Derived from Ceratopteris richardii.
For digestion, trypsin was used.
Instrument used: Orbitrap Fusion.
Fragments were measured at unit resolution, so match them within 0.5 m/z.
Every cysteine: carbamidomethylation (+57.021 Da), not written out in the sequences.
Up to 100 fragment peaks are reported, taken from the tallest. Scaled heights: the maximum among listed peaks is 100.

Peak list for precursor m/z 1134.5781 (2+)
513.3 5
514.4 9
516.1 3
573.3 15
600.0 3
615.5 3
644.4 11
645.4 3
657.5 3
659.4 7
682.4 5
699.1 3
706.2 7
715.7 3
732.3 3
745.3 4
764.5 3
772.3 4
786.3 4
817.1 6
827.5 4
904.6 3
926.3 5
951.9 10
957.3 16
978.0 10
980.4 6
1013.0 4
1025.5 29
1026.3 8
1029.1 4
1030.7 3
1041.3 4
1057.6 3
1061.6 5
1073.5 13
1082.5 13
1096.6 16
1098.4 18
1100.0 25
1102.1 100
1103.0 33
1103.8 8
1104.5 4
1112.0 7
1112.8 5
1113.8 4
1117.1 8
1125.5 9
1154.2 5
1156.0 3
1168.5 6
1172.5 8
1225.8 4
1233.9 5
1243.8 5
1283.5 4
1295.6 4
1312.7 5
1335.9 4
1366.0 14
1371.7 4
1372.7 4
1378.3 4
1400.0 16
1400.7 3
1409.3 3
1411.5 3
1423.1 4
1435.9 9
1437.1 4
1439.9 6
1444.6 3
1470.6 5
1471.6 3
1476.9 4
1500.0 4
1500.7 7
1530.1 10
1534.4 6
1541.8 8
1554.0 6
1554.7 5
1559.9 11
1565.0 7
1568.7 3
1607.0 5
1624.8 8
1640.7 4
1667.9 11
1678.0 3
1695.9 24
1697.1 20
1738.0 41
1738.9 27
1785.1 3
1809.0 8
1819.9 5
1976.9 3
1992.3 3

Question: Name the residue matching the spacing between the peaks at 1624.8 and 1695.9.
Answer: The interval measures 71.1 and matches alanine (A), residue mass 71.0.

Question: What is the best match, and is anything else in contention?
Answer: FAVAAAPVAASSEAPAAAAAPAEEK
Conf.: 99%
Other contenders: n/a

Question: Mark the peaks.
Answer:
y5	573.3
y6	644.4
y8	786.3
y11	1025.5
y12	1096.6
y15	1400.0
y16	1470.6
y17	1541.8
y18	1640.7
y19	1738.0
y20	1809.0
b13	1172.5
b14	1243.8
b18	1554.0
b19	1624.8
b20	1695.9
y14-NH3	1295.6
b6-H2O	513.3
b20-H2O	1678.0
a20	1667.9
parent-H2O 2+	1125.5
y6 isotope	645.4
y16 isotope	1471.6
b20 isotope	1697.1
y19 isotope	1738.9